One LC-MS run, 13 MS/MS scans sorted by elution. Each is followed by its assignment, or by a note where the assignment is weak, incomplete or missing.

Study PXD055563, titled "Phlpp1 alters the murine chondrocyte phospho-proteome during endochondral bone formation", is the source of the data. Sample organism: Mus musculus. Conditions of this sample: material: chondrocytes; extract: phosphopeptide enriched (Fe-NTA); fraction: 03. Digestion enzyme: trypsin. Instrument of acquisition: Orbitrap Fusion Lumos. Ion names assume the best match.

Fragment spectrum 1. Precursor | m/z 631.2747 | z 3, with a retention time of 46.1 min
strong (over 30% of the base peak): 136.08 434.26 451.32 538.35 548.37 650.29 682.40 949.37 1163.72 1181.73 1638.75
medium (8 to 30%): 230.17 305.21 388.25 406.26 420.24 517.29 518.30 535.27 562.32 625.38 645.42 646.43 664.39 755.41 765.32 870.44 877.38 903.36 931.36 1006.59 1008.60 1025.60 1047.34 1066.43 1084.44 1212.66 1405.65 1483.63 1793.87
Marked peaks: 451.32 -> y1, 538.35 -> y2, 625.38 -> y3, 682.40 -> y4, 420.24 -> b1, 535.27 -> b2, 650.29 -> b3, 765.32 -> b4, 1047.34 -> b6, 664.39 -> y4-H2O, 949.37 -> b6-H3PO4, 136.08 -> imm. Y, 305.21 -> cleaved tag
Suggested sequence: [TMTpro]-DDDDS[Phospho]DYGSSK[TMTpro] (99%)
PTMs: a TMTpro tag on the N-terminus, phosphorylation on S5 and a TMTpro tag on K11; Monoisotopic mass: 1890.8017 Da; Explained intensity: 50%; Source protein: Nuclear ubiquitous casein and cyclin-dependent kinase substrate 1 (Nucks1, Q80XU3)

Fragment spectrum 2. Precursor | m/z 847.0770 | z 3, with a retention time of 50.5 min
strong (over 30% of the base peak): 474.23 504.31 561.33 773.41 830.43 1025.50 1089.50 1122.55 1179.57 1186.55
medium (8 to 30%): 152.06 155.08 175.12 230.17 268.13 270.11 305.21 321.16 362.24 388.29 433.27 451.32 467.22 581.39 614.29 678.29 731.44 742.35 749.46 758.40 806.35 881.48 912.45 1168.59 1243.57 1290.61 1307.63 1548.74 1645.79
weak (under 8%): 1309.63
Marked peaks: 175.12 -> y1, 474.23 -> y4, 678.29 -> y6, 806.35 -> y7, 1089.50 -> y10, 1186.55 -> y11, 1243.57 -> y12, 362.24 -> b1, 433.27 -> b2, 504.31 -> b3, 561.33 -> b4, 773.41 -> b6, 830.43 -> b7, 1168.59 -> b11, 614.29 -> y6-CH4SO, 742.35 -> y7-CH4SO, 912.45 -> y9-CH4SO, 1025.50 -> y10-CH4SO, 1122.55 -> y11-CH4SO, 1179.57 -> y12-CH4SO, 1307.63 -> y13-CH4SO, 1548.74 -> y16-CH4SO, 1645.79 -> y17-CH4SO, 155.08 -> int GP, 268.13 -> int GPP[Oxidation], 270.11 -> int GPD, 467.22 -> int PP[Oxidation]GAQ, 305.21 -> cleaved tag
Suggested sequence: [TMTpro]-GAAGPDGPP[Oxidation]GAQGPP[Oxidation]GLQGM[Oxidation]P[Oxidation]GER (65%)

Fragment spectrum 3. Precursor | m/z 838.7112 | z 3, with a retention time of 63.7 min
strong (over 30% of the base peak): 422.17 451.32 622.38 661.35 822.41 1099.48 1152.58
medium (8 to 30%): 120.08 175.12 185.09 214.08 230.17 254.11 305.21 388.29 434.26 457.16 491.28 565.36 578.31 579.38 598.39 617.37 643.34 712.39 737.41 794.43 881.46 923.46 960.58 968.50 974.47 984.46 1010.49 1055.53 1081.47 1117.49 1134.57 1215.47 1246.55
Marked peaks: 451.32 -> y1, 565.36 -> y2, 622.38 -> y3, 737.41 -> y4, 794.43 -> y5, 881.46 -> y6, 968.50 -> y7, 1055.53 -> y8, 1152.58 -> y9, 434.26 -> b1, 491.28 -> b2, 578.31 -> b3, 1215.47 -> b8, 1134.57 -> y9-H2O, 661.35 -> b4-H3PO4, 1117.49 -> b8-H3PO4, 185.09 -> int PS, 457.16 -> int PEDD, 120.08 -> imm. F, 305.21 -> cleaved tag
Suggested sequence: [TMTpro]-EGST[Phospho]PEDDFPSSSGN[Deamidated]GNK[TMTpro] (85%)
PTMs: a TMTpro tag on the N-terminus, phosphorylation on T4, deamidation on N15 and a TMTpro tag on K18; Monoisotopic mass: 2513.1092 Da; Explained intensity: 52%; Source protein: Pre-mRNA-splicing regulator WTAP (Wtap, Q9ER69)

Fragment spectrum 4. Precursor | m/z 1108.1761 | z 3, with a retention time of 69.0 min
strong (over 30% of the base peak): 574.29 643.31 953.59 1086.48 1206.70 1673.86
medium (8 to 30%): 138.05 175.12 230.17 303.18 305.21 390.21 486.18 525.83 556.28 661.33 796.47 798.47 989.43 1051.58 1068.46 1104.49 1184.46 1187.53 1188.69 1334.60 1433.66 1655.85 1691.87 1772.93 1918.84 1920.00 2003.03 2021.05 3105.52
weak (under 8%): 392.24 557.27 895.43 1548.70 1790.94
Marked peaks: 175.12 -> y1, 303.18 -> y2, 390.21 -> y3, 574.29 -> y5, 1184.46 -> y11, 392.24 -> b1, 953.59 -> b3, 525.83 -> b4²⁺, 895.43 -> b11²⁺, 556.28 -> y5-H2O, 557.27 -> y5-NH3, 643.31 -> y6-H3PO4, 989.43 -> y10-H3PO4, 1086.48 -> y11-H3PO4, 1187.53 -> y12-H3PO4, 1334.60 -> y13-H3PO4, 1433.66 -> y14-H3PO4, 1548.70 -> y15-H3PO4, 1918.84 -> y19-H3PO4, 1206.70 -> b6-H3PO4, 1691.87 -> b11-H3PO4, 1790.94 -> b12-H3PO4, 486.18 -> int PGTDD, 305.21 -> cleaved tag
Suggested sequence: [TMTpro]-SK[TMTpro]EPSS[Phospho]PGTDDVFTPGSSDS[Phospho]PSSQR via the M+2 peak (40%); or [TMTpro]-SK[TMTpro]EPSS[Phospho]PGTDDVFTPGSS[Phospho]DSPSSQR via the M+2 peak (20%); or [TMTpro]-SK[TMTpro]EPSS[Phospho]PGTDDVFTPGS[Phospho]SDSPSSQR via the M+2 peak (15%); or [TMTpro]-SK[TMTpro]EPS[Phospho]SPGTDDVFTPGSSDS[Phospho]PSSQR via the M+2 peak (5%)

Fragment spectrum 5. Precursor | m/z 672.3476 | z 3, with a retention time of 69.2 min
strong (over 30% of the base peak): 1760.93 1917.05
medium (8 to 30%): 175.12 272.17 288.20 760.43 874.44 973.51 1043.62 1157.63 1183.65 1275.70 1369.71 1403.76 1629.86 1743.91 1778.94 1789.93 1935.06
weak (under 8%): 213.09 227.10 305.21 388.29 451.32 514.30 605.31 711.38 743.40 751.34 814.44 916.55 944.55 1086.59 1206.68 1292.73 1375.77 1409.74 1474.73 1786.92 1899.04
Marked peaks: 175.12 -> y1, 288.20 -> y2, 514.30 -> y4, 760.43 -> b4, 944.55 -> b6, 1043.62 -> b7, 1206.68 -> b8, 711.38 -> y6-H3PO4, 874.44 -> y7-H3PO4, 973.51 -> y8-H3PO4, 1086.59 -> y9-H3PO4, 1157.63 -> y10-H3PO4, 1369.71 -> y12-H3PO4, 743.40 -> b4-NH3, 814.44 -> b5-NH3, 1275.70 -> b9-H3PO4, 1403.76 -> b10-H3PO4, 1629.86 -> b12-H3PO4, 916.55 -> a6, 305.21 -> cleaved tag
Suggested sequence: [TMTpro]-SRPDALVYS[Phospho]QPEIR (99%)
PTMs: a TMTpro tag on the N-terminus and phosphorylation on S9; Monoisotopic mass: 2014.0209 Da; Explained intensity: 37%; Source protein: Tyrosine-protein phosphatase non-receptor type 21 (Ptpn21, Q62136)

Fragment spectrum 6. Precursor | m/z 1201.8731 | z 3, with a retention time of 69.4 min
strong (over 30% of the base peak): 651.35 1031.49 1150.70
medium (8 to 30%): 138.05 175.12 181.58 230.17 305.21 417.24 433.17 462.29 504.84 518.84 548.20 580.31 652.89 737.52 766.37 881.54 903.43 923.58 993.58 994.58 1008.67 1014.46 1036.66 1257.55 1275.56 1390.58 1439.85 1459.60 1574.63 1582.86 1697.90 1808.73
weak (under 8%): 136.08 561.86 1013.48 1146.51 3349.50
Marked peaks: 175.12 -> y1, 417.24 -> y3, 580.31 -> y4, 651.35 -> y5, 766.37 -> y6, 903.43 -> y7, 1031.49 -> y8, 1146.51 -> y9, 1275.56 -> y10, 1390.58 -> y11, 737.52 -> b1, 923.58 -> b3, 462.29 -> b3²⁺, 1036.66 -> b4, 518.84 -> b4²⁺, 1150.70 -> b5, 652.89 -> b7²⁺, 1582.86 -> b9, 1697.90 -> b10, 1013.48 -> y8-H2O, 1014.46 -> y8-NH3, 1257.55 -> y10-H2O, 1459.60 -> y12-H3PO4, 1574.63 -> y13-H3PO4, 1808.73 -> y15-H3PO4, 1008.67 -> a4, 433.17 -> int PGYD, 548.20 -> int PGYDD, 136.08 -> imm. Y, 305.21 -> cleaved tag
Suggested sequence: [TMTpro]-K[TMTpro]EGINPGYDDYADS[Phospho]DEDQHDAYLER (99%)
PTMs: a TMTpro tag on the N-terminus, a TMTpro tag on K1 and phosphorylation on S14; Monoisotopic mass: 3602.5972 Da; Explained intensity: 84%; Source protein: FACT complex subunit SSRP1 (Ssrp1, Q08943)

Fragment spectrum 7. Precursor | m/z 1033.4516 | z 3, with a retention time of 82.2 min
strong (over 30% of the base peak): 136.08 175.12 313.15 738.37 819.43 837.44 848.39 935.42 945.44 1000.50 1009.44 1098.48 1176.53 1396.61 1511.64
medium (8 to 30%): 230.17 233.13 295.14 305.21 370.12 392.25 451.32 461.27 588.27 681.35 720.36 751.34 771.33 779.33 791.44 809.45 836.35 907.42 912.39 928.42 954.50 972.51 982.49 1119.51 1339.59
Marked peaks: 175.12 -> y1, 912.39 -> y7, 1009.44 -> y8, 392.25 -> b1, 779.33 -> b4, 836.35 -> b5, 935.42 -> b6, 1098.48 -> b7, 848.39 -> y7-CH4SO, 945.44 -> y8-CH4SO, 1119.51 -> y10-CH4SO, 1176.53 -> y11-CH4SO, 1339.59 -> y12-CH4SO, 1396.61 -> y13-CH4SO, 1511.64 -> y14-CH4SO, 461.27 -> b2-H3PO4, 681.35 -> b4-H3PO4, 738.37 -> b5-H3PO4, 837.44 -> b6-H3PO4, 1000.50 -> b7-H3PO4, 588.27 -> a3, 751.34 -> a4, 907.42 -> a6, 295.14 -> int PSQ-H2O, 313.15 -> int PSQ, 136.08 -> imm. Y, 305.21 -> cleaved tag
Suggested sequence: [TMTpro]-SS[Phospho]GYGVYPSQLN[Deamidated]GYGSSPPYSQM[Oxidation]DR (85%); or [TMTpro]-SS[Phospho]GYGVYPSQ[Deamidated]LNGYGSSPPYSQM[Oxidation]DR (5%)
PTMs: a TMTpro tag on the N-terminus, phosphorylation on S2, deamidation on N12 and oxidation on M23; Monoisotopic mass: 3097.3337 Da; Explained intensity: 77%; Source protein: Epidermal growth factor receptor kinase substrate 8 (Eps8, Q08509)

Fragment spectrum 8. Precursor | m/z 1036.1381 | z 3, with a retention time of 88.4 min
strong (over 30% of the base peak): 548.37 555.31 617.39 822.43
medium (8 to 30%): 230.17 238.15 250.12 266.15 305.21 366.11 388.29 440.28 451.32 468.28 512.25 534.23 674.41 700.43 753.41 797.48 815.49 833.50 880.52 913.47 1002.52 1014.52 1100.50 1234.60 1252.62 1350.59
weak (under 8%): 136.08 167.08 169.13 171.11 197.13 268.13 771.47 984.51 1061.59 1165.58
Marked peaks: 451.32 -> y1, 548.37 -> y2, 913.47 -> y5, 1014.52 -> y6, 468.28 -> b1, 555.31 -> b2, 753.41 -> b4, 617.39 -> y3-H2O, 815.49 -> y5-H3PO4, 822.43 -> b5-H3PO4, 1100.50 -> b7-H2O, 1350.59 -> b9-H3PO4, 440.28 -> a1, 169.13 -> int PV-CO, 197.13 -> int PV, 366.11 -> int PTS[Phospho], 136.08 -> imm. Y, 305.21 -> cleaved tag
Suggested sequence: [TMTpro]-YSPTS[Phospho]PTYS[Phospho]PTSPVYTPT[Phospho]SPK[TMTpro] (40%); or [TMTpro]-YSPTSPT[Phospho]YS[Phospho]PTSPVYTPTS[Phospho]PK[TMTpro] (40%); or [TMTpro]-YSPTS[Phospho]PT[Phospho]YSPTSPVYTPT[Phospho]SPK[TMTpro] (10%)
Source protein: DNA-directed RNA polymerase II subunit RPB1 (Polr2a, P08775)

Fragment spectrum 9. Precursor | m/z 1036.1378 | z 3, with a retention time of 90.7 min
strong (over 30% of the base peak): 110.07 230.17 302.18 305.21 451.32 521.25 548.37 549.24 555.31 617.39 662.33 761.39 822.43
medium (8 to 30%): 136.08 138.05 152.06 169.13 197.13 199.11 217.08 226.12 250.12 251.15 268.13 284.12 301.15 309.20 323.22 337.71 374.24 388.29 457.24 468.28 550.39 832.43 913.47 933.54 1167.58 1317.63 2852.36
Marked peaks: 451.32 -> y1, 548.37 -> y2, 913.47 -> y5, 457.24 -> y5²⁺, 468.28 -> b1, 555.31 -> b2, 617.39 -> y3-H3PO4, 309.20 -> y3-H3PO4²⁺, 822.43 -> b5-H2O, 136.08 -> imm. Y, 305.21 -> cleaved tag
Suggested sequence: [TMTpro]-YSPTSPT[Phospho]Y[Phospho]SPTSPVYTPTS[Phospho]PK[TMTpro] (80%)

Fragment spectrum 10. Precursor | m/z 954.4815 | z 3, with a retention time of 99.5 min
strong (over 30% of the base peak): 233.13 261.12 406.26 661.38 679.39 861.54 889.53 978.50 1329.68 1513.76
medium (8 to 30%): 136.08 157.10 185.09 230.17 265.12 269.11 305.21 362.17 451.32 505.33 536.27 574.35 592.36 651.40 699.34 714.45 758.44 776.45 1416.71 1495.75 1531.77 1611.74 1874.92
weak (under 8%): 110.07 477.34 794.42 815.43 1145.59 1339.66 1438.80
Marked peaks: 269.11 -> y2, 536.27 -> y5, 1611.74 -> y15, 406.26 -> b1, 505.33 -> b2, 592.36 -> b3, 679.39 -> b4, 776.45 -> b5, 889.53 -> b6, 815.43 -> y8-H3PO4, 1145.59 -> y11-H3PO4, 1329.68 -> y13-H3PO4, 1416.71 -> y14-H3PO4, 1513.76 -> y15-H3PO4, 1874.92 -> y18-H3PO4, 574.35 -> b3-H2O, 661.38 -> b4-H2O, 758.44 -> b5-H2O, 477.34 -> a2, 651.40 -> a4, 861.54 -> a6, 157.10 -> int SP-CO, 185.09 -> int SP, 233.13 -> int PY-CO, 261.12 -> int PY, 265.12 -> int YT, 362.17 -> int PYT, 136.08 -> imm. Y, 305.21 -> cleaved tag
Suggested sequence: [TMTpro]-TVSSPIPYTPSPSSSRPIS[Phospho]PGLSY (80%); or [TMTpro]-TVSSPIPYTPSPSSS[Phospho]RPISPGLSY (5%); or [TMTpro]-TVSSPIPYTPSPSS[Phospho]SRPISPGLSY (5%)
Source protein: Coiled-coil domain-containing protein 6 (Ccdc6, D3YZP9)

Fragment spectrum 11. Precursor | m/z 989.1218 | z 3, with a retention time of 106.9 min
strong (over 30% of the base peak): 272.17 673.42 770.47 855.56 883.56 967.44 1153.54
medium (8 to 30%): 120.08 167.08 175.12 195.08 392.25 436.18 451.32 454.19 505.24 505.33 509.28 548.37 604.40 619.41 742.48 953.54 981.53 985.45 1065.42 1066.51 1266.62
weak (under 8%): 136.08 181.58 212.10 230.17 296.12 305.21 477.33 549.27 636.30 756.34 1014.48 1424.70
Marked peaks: 175.12 -> y1, 272.17 -> y2, 1065.42 -> y9, 392.25 -> b1, 505.33 -> b2, 604.40 -> b3, 981.53 -> b6, 509.28 -> y5-H3PO4, 756.34 -> y7-H3PO4, 967.44 -> y9-H3PO4, 1066.51 -> y10-H3PO4, 1153.54 -> y11-H3PO4, 1266.62 -> y12-H3PO4, 1424.70 -> y14-H3PO4, 673.42 -> b4-H3PO4, 770.47 -> b5-H3PO4, 883.56 -> b6-H3PO4, 477.33 -> a2, 953.54 -> a6, 212.10 -> int PN, 305.21 -> cleaved tag
Suggested sequence: [TMTpro]-SLVS[Phospho]PIPS[Phospho]PTGTISVPNSC[Carbamidomethyl]PAS[Phospho]PR (85%); or [TMTpro]-SLVS[Phospho]PIPSPT[Phospho]GTISVPNSC[Carbamidomethyl]PAS[Phospho]PR (10%)
PTMs: a TMTpro tag on the N-terminus, phosphorylation on S4, phosphorylation on S8, carbamidomethylation on C19 and phosphorylation on S22; Monoisotopic mass: 2964.3431 Da; Explained intensity: 68%; Source protein: Forkhead box protein K1 (Foxk1, P42128)

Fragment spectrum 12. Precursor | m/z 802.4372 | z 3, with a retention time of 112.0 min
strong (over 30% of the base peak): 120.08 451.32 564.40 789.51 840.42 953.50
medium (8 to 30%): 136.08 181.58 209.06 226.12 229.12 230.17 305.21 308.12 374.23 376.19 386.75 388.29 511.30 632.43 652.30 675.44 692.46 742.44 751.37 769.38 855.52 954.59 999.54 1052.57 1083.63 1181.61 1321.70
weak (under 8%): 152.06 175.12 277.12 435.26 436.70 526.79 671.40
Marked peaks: 451.32 -> y1, 564.40 -> y2, 692.46 -> y3, 789.51 -> y4, 769.38 -> b4, 840.42 -> b5, 953.50 -> b6, 1052.57 -> b7, 1181.61 -> b8, 675.44 -> y3-NH3, 386.75 -> y4-NH3²⁺, 652.30 -> b3-H2O, 671.40 -> b4-H3PO4, 751.37 -> b4-H2O, 742.44 -> b5-H3PO4, 855.52 -> b6-H3PO4, 954.59 -> b7-H3PO4, 1083.63 -> b8-H3PO4, 226.12 -> int PQ, 229.12 -> int VE, 277.12 -> int EF, 376.19 -> int VEF, 120.08 -> imm. F, 305.21 -> cleaved tag
Suggested sequence: [TMTpro]-S[Phospho]PTVALVEFSSNPQLK[TMTpro] (99%)
PTMs: a TMTpro tag on the N-terminus, phosphorylation on S1 and a TMTpro tag on K16; Monoisotopic mass: 2404.2900 Da; Explained intensity: 79%; Source protein: LIM and calponin homology domains-containing protein 1 (Limch1, Q3UH68)

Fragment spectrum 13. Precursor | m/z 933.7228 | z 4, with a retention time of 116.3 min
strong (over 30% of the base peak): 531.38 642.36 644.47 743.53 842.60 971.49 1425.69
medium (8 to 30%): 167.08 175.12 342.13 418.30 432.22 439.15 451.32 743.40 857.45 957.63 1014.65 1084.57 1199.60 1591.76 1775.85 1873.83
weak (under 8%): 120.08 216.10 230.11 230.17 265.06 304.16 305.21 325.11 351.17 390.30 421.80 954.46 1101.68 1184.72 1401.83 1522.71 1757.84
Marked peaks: 175.12 -> y1, 304.16 -> y2, 432.22 -> y4, 642.36 -> y6, 743.40 -> y7, 857.45 -> y8, 971.49 -> y9, 1084.57 -> y10, 1199.60 -> y11, 1425.69 -> y13, 1873.83 -> y17, 418.30 -> b1, 531.38 -> b2, 644.47 -> b3, 743.53 -> b4, 842.60 -> b5, 957.63 -> b6, 1014.65 -> b7, 1101.68 -> b8, 1401.83 -> b11, 954.46 -> y9-NH3, 1591.76 -> y15-H2O, 1775.85 -> y17-H3PO4, 1184.72 -> b9-H2O, 390.30 -> a1, 216.10 -> int TN, 230.11 -> int TQ, 265.06 -> int PS[Phospho], 342.13 -> int PED, 305.21 -> cleaved tag
Suggested sequence: [TMTpro]-ILLVVN[Deamidated]GSTQATNLEPS[Phospho]PSPEDLNNTPLGAER (90%)
PTMs: a TMTpro tag on the N-terminus, deamidation on N6 and phosphorylation on S17; Monoisotopic mass: 3730.8627 Da; Explained intensity: 91%; Source protein: Mitogen-activated protein kinase kinase kinase 2 (Map3k2, Q61083)